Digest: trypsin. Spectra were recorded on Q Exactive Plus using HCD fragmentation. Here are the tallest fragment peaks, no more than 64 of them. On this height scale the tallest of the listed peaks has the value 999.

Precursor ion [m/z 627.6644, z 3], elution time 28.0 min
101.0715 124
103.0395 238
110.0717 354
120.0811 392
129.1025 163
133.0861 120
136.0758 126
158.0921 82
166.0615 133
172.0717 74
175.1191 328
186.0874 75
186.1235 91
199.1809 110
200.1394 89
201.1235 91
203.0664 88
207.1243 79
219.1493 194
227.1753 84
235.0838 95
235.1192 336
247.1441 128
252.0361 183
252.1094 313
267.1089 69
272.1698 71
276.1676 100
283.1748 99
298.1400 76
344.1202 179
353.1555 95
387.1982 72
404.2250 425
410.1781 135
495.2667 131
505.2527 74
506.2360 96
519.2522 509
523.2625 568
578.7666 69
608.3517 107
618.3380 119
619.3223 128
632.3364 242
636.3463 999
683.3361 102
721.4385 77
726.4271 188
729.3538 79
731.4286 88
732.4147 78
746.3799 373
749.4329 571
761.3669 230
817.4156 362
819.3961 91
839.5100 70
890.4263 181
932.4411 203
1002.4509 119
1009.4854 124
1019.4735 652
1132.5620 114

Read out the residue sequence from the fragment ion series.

In neutral form, the 3+ precursor at m/z 627.6644 has a mass of 1879.971 Da.

y series, C-terminal residue first, counted from water plus a proton (19.018):
y1 175.1191: +156.1013 = R
y2 276.1676: +101.0485 = T
y3 404.2250: +128.0574 = Q
y4 519.2522: +115.0272 = D
y5 632.3364: +113.0842 = L/I
y6 746.3799: +114.0435 = N
y7 817.4156: +71.0357 = A
y8 932.4411: +115.0255 = D
y9 1019.4735: +87.0324 = S
y10 1132.5620: +113.0885 = L/I
From: last y ion; to: whole peptide (MH+); difference: 748.42 = an unassigned stretch

b series, N-terminal residue first, counted from a proton (1.007):
b2 252.1094: +251.1021 = perhaps H + N (order unknown)
b3 353.1555: +101.0461 = T
b4 410.1781: +57.0226 = G
b5 523.2625: +113.0844 = L/I
b6 636.3463: +113.0838 = L/I
b7 749.4329: +113.0866 = L/I

That gives (251.1021 Da)TGLLLLSDANLDQTR; these steps do not settle the rest. Each L may be isoleucine.

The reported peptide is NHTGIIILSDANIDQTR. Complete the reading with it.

NH weighs 251.102, for the gap of 251.1021.
Total: 1879.975 Da calculated, 1879.971 Da from the precursor.

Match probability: 99%
Assignments: {"175.1191": "y1+", "276.1676": "y2+", "404.2250": "y3+", "519.2522": "y4+", "632.3364": "y5+", "746.3799": "y6+", "817.4156": "y7+", "932.4411": "y8+", "1019.4735": "y9+", "1132.5620": "y10+", "252.1094": "b2+", "353.1555": "b3+", "410.1781": "b4+", "523.2625": "b5+", "636.3463": "b6+", "749.4329": "b7+", "158.0921": "y1-NH3+", "387.1982": "y3-NH3+", "729.3538": "y6-NH3+", "1002.4509": "y9-NH3+", "235.0838": "b2-NH3+", "505.2527": "b5-H2O+", "506.2360": "b5-NH3+", "618.3380": "b6-H2O+", "619.3223": "b6-NH3+", "495.2667": "a5+", "608.3517": "a6+", "721.4385": "a7+", "186.0874": "internal AN", "199.1809": "internal II-CO", "201.1235": "internal LS", "203.0664": "internal SD", "227.1753": "internal II", "101.0715": "imm Q", "110.0717": "imm H"}